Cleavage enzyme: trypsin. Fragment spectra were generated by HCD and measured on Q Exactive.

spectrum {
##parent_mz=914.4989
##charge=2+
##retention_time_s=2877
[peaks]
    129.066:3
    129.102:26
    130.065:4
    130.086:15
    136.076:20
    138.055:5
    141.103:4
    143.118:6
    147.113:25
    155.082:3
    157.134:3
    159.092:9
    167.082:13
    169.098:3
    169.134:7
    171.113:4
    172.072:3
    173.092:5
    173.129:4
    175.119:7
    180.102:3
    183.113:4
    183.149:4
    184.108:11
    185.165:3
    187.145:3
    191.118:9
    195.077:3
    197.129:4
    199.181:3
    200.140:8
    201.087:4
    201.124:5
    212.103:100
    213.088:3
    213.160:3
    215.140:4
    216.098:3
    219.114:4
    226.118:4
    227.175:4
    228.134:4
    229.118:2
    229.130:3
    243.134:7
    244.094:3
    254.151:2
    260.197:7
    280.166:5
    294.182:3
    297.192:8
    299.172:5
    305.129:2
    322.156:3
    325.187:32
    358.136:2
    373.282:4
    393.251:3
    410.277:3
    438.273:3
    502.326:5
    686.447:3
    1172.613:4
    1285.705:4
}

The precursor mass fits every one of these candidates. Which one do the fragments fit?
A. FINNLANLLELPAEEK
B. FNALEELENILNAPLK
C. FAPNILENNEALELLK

Selected: C, FAPNILENNEALELLK. Matched b and y fragment ions: 1 for A, 2 for B and 8 for C.

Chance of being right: 0.99
Interpreted peaks:
129.102,y1-H2O
130.086,y1-NH3
147.113,y1
191.118,a2
219.114,b2
260.197,y2
373.282,y3
502.326,y4
686.447,y6
1172.613,y10
1285.705,y11